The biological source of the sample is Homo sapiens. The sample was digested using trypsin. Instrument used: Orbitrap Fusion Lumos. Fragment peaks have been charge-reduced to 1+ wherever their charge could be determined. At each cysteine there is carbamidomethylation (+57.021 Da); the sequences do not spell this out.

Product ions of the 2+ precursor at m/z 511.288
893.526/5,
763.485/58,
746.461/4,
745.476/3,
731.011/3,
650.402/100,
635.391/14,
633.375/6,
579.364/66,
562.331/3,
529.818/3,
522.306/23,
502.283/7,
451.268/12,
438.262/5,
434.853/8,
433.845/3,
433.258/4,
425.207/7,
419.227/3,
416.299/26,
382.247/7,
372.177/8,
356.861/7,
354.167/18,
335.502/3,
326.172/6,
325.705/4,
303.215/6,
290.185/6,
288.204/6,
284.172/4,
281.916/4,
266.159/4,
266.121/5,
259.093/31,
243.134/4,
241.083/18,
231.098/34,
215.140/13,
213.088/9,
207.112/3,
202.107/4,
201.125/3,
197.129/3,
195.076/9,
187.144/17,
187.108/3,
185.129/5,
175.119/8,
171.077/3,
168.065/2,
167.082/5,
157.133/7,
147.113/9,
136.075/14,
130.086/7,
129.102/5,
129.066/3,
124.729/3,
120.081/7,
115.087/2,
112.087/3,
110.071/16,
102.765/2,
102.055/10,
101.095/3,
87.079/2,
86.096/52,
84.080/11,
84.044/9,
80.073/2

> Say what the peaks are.
y1 = 147.113, y2 = 303.215, y3 = 416.299, y4 = 579.364, y4²⁺ = 290.185, y5 = 650.402, y5²⁺ = 325.705, y6 = 763.485, y6²⁺ = 382.247, b2 = 259.093, b3 = 372.177, y1-H2O = 129.102, y1-NH3 = 130.086, y4-NH3 = 562.331, y5-NH3 = 633.375, y6-NH3 = 746.461, b2-H2O = 241.083, b3-H2O = 354.167, b4-H2O = 425.207, a1 = 102.055, a2 = 231.098, prec-H2O²⁺ = 502.283, LA-CO internal = 157.133, LA internal = 185.129, EL-CO internal = 215.140, EL internal = 243.134, YLR internal = 433.258, immonium E-H2O = 84.044, immonium K-NH3 = 84.080, immonium L/I = 86.096, immonium R-NH3 = 112.087, immonium Y = 136.075

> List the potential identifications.
EELAYLRK
Est. probability: 99%
Close rivals: none

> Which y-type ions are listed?
y1, y2, y3, y4, y5 and y6.

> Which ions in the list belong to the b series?
b2 and b3.

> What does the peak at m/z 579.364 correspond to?
The signal at m/z 579.364 corresponds to y4, namely the last 4 residues (YLRK), charge 1+.